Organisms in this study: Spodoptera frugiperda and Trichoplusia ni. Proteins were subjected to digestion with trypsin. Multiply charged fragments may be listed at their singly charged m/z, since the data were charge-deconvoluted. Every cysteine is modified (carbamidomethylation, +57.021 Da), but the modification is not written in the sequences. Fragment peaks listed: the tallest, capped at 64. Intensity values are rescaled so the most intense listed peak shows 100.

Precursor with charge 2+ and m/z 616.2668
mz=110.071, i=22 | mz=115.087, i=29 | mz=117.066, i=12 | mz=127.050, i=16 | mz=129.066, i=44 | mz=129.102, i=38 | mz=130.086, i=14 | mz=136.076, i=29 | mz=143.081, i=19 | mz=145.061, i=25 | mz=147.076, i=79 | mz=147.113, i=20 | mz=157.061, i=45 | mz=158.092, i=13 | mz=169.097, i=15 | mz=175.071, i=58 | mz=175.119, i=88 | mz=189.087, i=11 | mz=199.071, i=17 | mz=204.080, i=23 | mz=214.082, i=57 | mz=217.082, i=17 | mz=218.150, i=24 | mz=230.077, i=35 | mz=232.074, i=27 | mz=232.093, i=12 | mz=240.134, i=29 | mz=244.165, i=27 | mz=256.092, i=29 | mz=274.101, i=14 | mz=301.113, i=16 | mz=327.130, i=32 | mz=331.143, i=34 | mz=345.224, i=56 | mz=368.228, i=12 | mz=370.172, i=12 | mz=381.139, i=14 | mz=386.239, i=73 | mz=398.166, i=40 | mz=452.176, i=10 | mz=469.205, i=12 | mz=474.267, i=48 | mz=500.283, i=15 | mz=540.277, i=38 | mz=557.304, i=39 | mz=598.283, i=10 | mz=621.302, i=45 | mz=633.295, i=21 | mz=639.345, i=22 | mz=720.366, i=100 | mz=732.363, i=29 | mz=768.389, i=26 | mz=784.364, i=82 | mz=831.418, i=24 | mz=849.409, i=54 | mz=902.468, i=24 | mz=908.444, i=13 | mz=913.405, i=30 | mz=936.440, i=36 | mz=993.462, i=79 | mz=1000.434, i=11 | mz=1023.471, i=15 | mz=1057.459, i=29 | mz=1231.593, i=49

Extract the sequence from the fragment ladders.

The precursor ion (m/z 616.2668, charge 2+) has a neutral mass of 1230.519 Da.

Beginning at water plus a proton (19.018), read the y ions from the C-terminus:
y1 175.119: +156.101 = R
y3 345.224: +170.105 = possibly A + V, or G + L/I (order not shown)
y4 474.267: +129.043 = E
y5 621.302: +147.035 = M(+15.99)
y6 784.364: +163.062 = Y
y7 913.405: +129.041 = E
y8 1000.434: +87.029 = S
y9 1057.459: +57.025 = G
From the final y ion to the whole peptide (MH+): 174.07 = a gap consistent with S + S

b series, read from the N-terminus, starting from a proton (1.007):
b2 175.071: +174.064 = a gap consistent with S + S
b3 232.093: +57.022 = G

Combined: [gap 174.064]GSEYM[Oxidation]E[gap 170.105]R. These steps give only the mass of each gap.

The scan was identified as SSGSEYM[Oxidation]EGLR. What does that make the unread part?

174.064 Da is SS, whose residues add up to 174.064.
170.105 Da is GL, whose residues add up to 170.106.
Calculated mass 1230.519 Da; observed 1230.519 Da.

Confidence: 99%
Ion assignments:
y6-64	720.37
y1	175.12
y6	784.36
a2	147.08
y9-64	993.46
b2	175.07
b3-18	214.08
y3	345.22
y7-64	849.41
y4	474.27
b2-18	157.06
y5	621.30
y5-64	557.30
y8-64	936.44
y7	913.41
Y immonium	136.08
y9	1057.46
int GSE-18	256.09
b4-18	301.11
int GSE	274.10
y1-17	158.09
b3	232.09
y8	1000.43